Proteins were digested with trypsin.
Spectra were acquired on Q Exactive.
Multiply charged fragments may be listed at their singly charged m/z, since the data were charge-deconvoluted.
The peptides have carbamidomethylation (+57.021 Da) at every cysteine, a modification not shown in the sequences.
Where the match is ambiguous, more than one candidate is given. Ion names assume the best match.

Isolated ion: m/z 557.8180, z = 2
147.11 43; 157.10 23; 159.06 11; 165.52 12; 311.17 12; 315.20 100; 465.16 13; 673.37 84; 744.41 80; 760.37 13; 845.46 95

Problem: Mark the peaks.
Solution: y1+ at 147.11 | b2+ at 157.10 | y3+ at 315.20 | y6+ at 673.37 | y7+ at 744.41 | y8+ at 845.46

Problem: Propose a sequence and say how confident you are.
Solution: {"GVLTALMNPAK": "confident"}

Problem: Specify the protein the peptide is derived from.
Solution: Saccharopine dehydrogenase (aass-1, U4PFH6), residues 684 to 694.